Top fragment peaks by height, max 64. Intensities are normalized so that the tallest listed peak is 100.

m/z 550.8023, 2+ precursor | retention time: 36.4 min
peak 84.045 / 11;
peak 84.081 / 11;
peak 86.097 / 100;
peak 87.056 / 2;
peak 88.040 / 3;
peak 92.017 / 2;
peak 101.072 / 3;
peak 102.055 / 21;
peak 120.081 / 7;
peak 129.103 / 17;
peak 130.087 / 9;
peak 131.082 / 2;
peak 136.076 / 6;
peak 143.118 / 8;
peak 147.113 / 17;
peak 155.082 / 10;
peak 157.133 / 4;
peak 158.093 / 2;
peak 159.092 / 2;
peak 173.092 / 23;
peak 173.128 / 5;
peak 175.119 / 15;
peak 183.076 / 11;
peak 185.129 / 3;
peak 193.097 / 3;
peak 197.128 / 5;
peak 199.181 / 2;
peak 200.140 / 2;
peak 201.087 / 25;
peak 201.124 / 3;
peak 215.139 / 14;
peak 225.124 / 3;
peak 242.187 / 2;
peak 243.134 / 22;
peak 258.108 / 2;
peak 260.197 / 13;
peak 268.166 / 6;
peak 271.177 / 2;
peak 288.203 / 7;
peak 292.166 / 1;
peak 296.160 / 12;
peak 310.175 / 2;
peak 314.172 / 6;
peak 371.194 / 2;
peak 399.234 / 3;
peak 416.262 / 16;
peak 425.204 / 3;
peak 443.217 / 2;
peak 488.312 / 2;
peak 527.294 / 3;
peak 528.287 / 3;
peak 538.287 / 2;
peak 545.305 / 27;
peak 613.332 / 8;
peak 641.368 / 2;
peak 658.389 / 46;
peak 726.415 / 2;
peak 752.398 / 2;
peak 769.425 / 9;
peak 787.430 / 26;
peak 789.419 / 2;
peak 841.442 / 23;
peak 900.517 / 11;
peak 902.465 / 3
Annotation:
- E-H2O immonium, 84.045
- L/I immonium, 86.097
- Q immonium, 101.072
- a1, 102.055
- int AL-CO, 157.133
- y1-NH3, 158.093
- a2, 173.092
- y1, 175.119
- b2-H2O, 183.076
- int AL, 185.129
- b2, 201.087
- int LE-CO, 215.139
- int LE-H2O, 225.124
- int LE, 243.134
- int EQ, 258.108
- y2-NH3, 271.177
- y2, 288.203
- b3-H2O, 296.160
- b3, 314.172
- int LEQ, 371.194
- y3-NH3, 399.234
- y3, 416.262
- b4-H2O, 425.204
- b4, 443.217
- y4-H2O, 527.294
- b5-H2O, 538.287
- y4, 545.305
- y5-NH3, 641.368
- y5, 658.389
- y6-H2O, 769.425
- y6, 787.430
- y7, 900.517
Plausible peptides: {"EALELEQLR": "high"}
PTMs: none | Bonds covered: 7 of 8 | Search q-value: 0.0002 | Measured neutral mass: 1099.590 Da
Likely also present: RLEVDIDIK (2+, m/z 550.82): y1 147.113, y2 260.197, y4 488.312, b5 613.332, b6 726.415, b7 841.442

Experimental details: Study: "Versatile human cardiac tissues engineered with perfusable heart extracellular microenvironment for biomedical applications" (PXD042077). Taxon: Sus scrofa domesticus. Experimental condition: material: decellularized heart extracellular matrix hydrogel. The digestion used trypsin. The peptide ions were fragmented by HCD; the mass spectrometer was Q Exactive HF.